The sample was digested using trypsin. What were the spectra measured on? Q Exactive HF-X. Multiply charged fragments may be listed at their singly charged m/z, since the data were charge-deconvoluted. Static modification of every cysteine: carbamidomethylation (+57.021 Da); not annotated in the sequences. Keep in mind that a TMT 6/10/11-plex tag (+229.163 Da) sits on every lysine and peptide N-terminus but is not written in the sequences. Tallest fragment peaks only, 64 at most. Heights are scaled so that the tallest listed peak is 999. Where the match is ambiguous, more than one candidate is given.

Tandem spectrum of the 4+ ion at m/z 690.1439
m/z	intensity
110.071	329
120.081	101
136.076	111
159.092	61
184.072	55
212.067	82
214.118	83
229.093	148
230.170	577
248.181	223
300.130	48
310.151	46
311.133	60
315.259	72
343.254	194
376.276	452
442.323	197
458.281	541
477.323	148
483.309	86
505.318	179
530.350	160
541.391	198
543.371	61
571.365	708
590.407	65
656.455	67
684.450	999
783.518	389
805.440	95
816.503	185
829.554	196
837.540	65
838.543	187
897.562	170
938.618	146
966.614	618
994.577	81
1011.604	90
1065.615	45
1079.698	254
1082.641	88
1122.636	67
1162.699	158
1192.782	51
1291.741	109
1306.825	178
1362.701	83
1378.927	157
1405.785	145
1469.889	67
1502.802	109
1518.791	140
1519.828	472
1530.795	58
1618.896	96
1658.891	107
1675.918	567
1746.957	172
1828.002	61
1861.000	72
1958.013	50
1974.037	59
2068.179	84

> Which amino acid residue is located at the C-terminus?
Residue: lysine (K).

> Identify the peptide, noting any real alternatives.
LDILVNNAGVNNEKNWEK
How sure: 99%
Competing matches: none

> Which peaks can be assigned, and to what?
y1 +K at 376.276, y2 +E at 505.318, y4 +NW at 805.440, y5 +K at 1162.699, y6 +E at 1291.741, y7 +N at 1405.785, y8 +N at 1519.828, y9 +V at 1618.896, y10 +G at 1675.918, y11 +A at 1746.957, y12 +N at 1861.000, b1 +L at 343.254, b2 +D at 458.281, b3 +I at 571.365, b4 +L at 684.450, b5 +V at 783.518, b6 +N at 897.562, b7 +N at 1011.604, b8 +A at 1082.641, y8-NH3 at 1502.802, y10-NH3 at 1658.891, y13-NH3 at 1958.013, b7-NH3 at 994.577, b8-NH3 at 1065.615, b9-NH3 at 1122.636, a1 at 315.259, a3 at 543.371, a4 at 656.455, internal VN at 214.118, internal NN at 229.093, internal NNA at 300.130, W immonium at 159.092, intact tag at 230.170

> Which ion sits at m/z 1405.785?
That peak, m/z 1405.785, is y7: the last 7 residues (NEKNWEK), charge 1+.

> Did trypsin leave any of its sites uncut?
Count: 1. Location: after K14.

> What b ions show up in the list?
b1, b2, b3, b4, b5, b6, b7 and b8.